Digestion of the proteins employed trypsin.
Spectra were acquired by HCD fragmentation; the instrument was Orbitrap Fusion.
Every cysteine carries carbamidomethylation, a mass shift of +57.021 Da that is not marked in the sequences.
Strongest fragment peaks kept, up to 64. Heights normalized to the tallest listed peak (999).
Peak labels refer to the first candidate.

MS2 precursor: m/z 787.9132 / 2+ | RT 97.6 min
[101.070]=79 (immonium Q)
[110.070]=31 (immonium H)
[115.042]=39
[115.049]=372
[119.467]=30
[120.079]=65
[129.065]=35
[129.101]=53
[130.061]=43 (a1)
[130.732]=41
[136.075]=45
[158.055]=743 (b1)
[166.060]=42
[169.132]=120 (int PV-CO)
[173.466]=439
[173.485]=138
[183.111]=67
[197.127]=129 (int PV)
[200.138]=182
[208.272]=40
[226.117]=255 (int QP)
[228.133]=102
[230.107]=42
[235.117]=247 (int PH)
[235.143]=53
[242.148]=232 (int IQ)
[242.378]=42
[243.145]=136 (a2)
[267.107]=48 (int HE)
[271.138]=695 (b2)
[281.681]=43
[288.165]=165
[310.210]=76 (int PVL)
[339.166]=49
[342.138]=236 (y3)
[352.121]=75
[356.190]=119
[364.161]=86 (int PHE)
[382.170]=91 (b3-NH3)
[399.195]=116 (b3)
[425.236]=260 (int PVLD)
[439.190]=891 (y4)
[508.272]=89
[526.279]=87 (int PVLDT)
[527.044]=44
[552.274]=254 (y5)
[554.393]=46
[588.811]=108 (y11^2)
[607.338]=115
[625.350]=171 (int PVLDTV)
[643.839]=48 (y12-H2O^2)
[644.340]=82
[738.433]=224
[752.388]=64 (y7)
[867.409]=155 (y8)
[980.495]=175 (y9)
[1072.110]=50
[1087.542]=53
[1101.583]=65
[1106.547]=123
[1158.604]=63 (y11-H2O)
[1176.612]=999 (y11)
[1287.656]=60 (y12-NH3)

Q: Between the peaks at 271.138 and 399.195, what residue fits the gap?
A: The interval measures 128.057 and matches glutamine (Q), residue mass 128.059.

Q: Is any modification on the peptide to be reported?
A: Yes, as follows: carbamylation on the N-terminus.

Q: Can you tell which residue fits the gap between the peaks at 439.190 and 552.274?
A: They sit 113.084 apart, and that matches leucine or isoleucine (L/I) (residue mass 113.084).

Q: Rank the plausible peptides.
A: (+43.01)-NIQPVLDTVLPHEG - good

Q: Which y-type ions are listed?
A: y3, y4, y5, y7, y8, y9 and y11.

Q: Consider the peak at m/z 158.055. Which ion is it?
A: At m/z 158.055 the ion is b1, which denotes the first residue (N), charge 1+.